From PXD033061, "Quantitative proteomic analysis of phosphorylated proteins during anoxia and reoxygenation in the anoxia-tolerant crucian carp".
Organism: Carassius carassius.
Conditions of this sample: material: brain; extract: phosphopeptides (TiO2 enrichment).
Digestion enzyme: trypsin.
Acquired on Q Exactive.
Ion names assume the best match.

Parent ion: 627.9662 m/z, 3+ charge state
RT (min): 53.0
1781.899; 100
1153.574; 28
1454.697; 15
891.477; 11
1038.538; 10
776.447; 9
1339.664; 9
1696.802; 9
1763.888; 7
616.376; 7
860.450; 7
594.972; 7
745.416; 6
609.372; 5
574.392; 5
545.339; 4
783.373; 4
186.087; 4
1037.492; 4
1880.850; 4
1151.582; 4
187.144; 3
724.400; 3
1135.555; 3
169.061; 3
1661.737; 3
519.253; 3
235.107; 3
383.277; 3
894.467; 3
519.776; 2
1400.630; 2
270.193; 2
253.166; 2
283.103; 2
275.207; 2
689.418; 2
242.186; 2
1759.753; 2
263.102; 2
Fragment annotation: {"275.207": "y2", "574.392": "y5", "689.418": "y6", "776.447": "y7", "891.477": "y8", "1038.538": "y9", "519.776": "y9^2", "1153.574": "y10", "1339.664": "y12", "1454.697": "y13", "1696.802": "y15", "186.087": "b2", "1135.555": "y10-H2O", "783.373": "y14-NH3^2", "169.061": "b2-NH3", "283.103": "b3-NH3"}
Peptide candidates:
1. ANNQDSVDFDSDSVLKK | high, 99%
Modifications: none
Molecular formula: C78H124N22O32
Bond coverage: 10 of 16